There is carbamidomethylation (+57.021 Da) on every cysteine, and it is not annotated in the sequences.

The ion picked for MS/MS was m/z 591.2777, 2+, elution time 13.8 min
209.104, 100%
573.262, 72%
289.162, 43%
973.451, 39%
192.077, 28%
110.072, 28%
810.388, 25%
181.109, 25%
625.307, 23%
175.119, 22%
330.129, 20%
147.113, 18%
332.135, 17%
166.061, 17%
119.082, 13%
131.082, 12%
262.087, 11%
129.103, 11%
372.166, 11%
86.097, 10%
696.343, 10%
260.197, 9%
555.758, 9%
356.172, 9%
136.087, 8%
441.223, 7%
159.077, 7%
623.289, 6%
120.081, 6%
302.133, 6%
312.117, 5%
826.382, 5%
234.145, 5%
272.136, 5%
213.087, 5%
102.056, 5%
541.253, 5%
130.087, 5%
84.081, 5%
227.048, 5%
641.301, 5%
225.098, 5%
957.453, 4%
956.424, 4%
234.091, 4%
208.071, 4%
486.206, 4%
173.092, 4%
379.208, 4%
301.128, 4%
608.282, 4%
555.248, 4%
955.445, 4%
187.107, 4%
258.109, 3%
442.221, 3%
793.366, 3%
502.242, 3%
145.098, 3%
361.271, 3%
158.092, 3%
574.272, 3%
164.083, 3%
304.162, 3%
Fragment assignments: none
Rank 1: no reliable match

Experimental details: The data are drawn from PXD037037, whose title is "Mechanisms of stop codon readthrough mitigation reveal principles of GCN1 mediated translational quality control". The study covers Caenorhabditis elegans and Homo sapiens. Proteins were digested with trypsin. The instrument in this experiment was Q Exactive HF; ions were fragmented by HCD.